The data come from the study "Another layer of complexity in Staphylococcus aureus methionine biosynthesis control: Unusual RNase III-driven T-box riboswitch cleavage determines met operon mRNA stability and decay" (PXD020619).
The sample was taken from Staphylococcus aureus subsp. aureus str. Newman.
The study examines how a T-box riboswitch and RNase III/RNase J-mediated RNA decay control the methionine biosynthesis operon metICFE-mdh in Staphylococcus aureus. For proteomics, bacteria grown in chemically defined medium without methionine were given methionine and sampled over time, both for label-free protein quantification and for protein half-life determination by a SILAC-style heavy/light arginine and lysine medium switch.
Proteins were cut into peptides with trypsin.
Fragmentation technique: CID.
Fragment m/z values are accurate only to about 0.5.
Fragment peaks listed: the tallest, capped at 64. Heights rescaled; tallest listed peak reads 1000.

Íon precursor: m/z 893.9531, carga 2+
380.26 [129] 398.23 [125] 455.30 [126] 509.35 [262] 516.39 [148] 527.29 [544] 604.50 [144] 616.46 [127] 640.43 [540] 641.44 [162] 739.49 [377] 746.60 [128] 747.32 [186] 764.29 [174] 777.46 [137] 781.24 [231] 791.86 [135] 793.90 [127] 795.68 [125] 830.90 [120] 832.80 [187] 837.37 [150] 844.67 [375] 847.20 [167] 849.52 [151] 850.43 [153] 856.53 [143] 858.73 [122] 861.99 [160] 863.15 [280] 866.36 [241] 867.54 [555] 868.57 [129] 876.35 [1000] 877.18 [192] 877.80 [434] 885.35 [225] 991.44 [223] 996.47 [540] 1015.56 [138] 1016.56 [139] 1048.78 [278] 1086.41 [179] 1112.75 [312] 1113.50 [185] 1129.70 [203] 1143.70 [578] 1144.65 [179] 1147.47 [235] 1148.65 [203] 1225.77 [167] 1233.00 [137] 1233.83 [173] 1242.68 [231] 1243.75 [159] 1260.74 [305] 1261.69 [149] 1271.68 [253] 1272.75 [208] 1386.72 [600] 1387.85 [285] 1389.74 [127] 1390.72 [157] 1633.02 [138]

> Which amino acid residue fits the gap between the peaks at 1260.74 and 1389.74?
With a residue mass of 129.04, glutamate (E) matches the gap of 129.00.

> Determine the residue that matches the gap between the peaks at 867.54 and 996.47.
The step is 128.93; glutamate (E) has residue mass 129.04 and matches it.

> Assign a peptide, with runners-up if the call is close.
LSSIDQFEQVIEENK[Label:13C(6)15N(2)] (very high)

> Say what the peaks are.
398.23: y3 +ENK[Label:13C(6)15N(2)]
527.29: y4 +E
640.43: y5 +I
739.49: y6 +V
867.54: y7 +Q
996.47: y8 +E
1143.70: y9 +F
1271.68: y10 +Q
1386.72: y11 +D
793.90: y13^2+ +SI
516.39: b5
1260.74: b11
1389.74: b12 +E
380.26: y3-18
509.35: y4-18
849.52: y7-18
1129.70: b10-18
1242.68: b11-18
616.46: a6
641.44: y5 13C
868.57: y7 13C
1144.65: y9 13C
1243.75: b11-18 13C
1261.69: b11 13C
1272.75: y10 13C
1387.85: y11 13C

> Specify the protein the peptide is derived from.
Uncharacterized protein (NWMN_0710, A0A0H3K7K9), residues 5 to 19.

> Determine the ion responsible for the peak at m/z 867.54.
m/z 867.54 corresponds to y7, i.e. the last 7 residues (QVIEENK), charge 1+.